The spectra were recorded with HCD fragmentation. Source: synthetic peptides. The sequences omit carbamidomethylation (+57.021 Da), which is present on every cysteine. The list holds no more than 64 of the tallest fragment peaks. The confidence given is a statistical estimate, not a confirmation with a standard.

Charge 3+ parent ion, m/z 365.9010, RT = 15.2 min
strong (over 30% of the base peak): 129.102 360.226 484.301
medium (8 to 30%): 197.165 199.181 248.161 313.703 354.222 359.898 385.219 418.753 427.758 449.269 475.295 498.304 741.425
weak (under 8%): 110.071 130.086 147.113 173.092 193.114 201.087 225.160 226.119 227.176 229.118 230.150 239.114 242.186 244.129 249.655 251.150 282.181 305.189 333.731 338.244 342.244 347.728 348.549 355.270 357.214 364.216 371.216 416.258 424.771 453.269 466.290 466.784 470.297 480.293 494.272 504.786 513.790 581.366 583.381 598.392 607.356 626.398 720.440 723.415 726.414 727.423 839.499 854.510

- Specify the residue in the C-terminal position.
  K, lysine.

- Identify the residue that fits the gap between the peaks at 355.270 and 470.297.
  Delta = 115.027; match: aspartate (D) (residue mass 115.027).

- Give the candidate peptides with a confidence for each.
  KLIDKIHTK
Estimated probability: 99%

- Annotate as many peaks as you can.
  110.071 is imm(H) | 129.102 is y1-H2O | 130.086 is y1-NH3 | 147.113 is y1 | 193.114 is y3++ | 199.181 is int(LI-CO) | 225.160 is b2-NH3 | 227.176 is int(LI) | 229.118 is int(ID) | 230.150 is y2-H2O | 239.114 is int(HT) | 242.186 is b2 | 244.129 is int(DK) | 248.161 is y2 | 249.655 is y4++ | 251.150 is int(IH) | 305.189 is y5-NH3++ | 313.703 is y5++ | 338.244 is b3-NH3 | 347.728 is b6-NH3++ | 355.270 is b3 | 357.214 is int(IDK) | 359.898 is precursor-H2O+++ | 360.226 is precursor-NH3+++ | 371.216 is y6++ | 385.219 is y3 | 416.258 is b7-NH3++ | 418.753 is y7-H2O++ | 424.771 is b7++ | 427.758 is y7++ | 453.269 is b4-NH3 | 466.290 is b8-H2O++ | 466.784 is b8-NH3++ | 470.297 is b4 | 475.295 is b8++ | 480.293 is y4-H2O | 484.301 is y8++ | 494.272 is int(DKIH) | 498.304 is y4 | 581.366 is b5-NH3 | 598.392 is b5 | 626.398 is y5 | 723.415 is y6-H2O | 741.425 is y6 | 854.510 is y7

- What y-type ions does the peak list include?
  y1, y2, y3, y4, y5, y6, y7 and y8.

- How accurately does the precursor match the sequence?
  Theory gives m/z 365.9010; the error is then 0.0 ppm.

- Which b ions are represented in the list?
  b2, b3, b4, b5, b7 and b8.